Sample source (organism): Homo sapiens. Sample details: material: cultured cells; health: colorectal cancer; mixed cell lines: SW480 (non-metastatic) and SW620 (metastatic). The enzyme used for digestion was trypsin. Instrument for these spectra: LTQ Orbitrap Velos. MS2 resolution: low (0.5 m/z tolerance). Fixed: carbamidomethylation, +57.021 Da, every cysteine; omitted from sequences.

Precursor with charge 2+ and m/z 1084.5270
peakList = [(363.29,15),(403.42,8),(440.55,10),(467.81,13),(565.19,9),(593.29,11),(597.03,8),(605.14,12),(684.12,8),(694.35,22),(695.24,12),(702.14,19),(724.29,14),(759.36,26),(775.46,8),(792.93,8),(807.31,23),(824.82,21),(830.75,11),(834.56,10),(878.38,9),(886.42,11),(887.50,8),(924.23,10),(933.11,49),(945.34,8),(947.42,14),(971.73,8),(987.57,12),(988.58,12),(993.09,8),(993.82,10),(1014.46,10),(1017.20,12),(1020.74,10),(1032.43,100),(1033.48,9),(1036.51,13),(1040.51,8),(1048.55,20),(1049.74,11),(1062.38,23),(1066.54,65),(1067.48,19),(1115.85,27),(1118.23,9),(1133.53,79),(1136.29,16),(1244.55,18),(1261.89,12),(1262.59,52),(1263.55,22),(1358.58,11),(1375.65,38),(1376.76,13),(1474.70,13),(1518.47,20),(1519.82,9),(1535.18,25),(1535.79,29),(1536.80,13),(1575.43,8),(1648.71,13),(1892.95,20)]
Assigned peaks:
y9 1032.43
y10 1133.53
y11 1262.59
y16²⁺ 933.11
y12 1375.65
y13 1535.79
y7 807.31
y11 iso1 1263.55
y6 694.35
y14²⁺ 824.82
b17 1892.95
y11-H2O 1244.55
b10 1136.29
b13 1474.70
y14 1648.71
y12 iso1 1376.76
y13 iso1 1536.80
y6 iso1 695.24
y17-H2O²⁺ 988.58
a6 605.14
y5 593.29
y12-NH3 1358.58
y9-H2O 1014.46
y9 iso1 1033.48
a8 878.38
b7-H2O 775.46
Peptide candidates:
* SSESELCIETPKLTTSEEK | firm, 99%
Modified residues: only the fixed ones
Calculated mass: 2167.0202 Da
Precursor error: +8.9 ppm
Cleavages seen: 11 of 18
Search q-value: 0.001
Protein's organism: Homo sapiens
Order not fixed by the main ion series: S1-E3, S4-E5, P11-K12, T15-E17, E18-K19